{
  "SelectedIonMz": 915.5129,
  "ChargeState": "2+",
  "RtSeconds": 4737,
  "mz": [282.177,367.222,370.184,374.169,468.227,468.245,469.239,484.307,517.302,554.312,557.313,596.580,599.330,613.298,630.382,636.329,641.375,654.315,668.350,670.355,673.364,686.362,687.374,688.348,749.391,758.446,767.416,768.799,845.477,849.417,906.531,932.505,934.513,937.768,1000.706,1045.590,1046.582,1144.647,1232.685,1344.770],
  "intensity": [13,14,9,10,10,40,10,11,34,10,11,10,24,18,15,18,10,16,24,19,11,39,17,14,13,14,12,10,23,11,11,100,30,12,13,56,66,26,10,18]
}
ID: IDASVLSVISSQIQTIR 0.99
Modified residues: none | Formula: C79H140N22O27 | Monoisotopic mass: 1829.0258 Da | Mass error: -8.0 ppm | Precursor neutral mass: 1829.011 Da
Assigned peaks:
b5-H2O: 468.245
y4: 517.302
b6: 599.330
y5: 630.382
b7-H2O: 668.350
b7: 686.362
y6: 758.446
b8-H2O: 767.416
y7: 845.477
y8: 932.505
y9: 1045.590
y10: 1144.647
y12: 1344.770

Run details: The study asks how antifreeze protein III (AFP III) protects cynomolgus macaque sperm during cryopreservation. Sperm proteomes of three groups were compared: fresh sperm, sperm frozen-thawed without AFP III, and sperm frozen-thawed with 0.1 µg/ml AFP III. The sample: organism: Macaca fascicularis; material: sperm. Protease: trypsin. For these measurements the instrument was timsTOF Pro.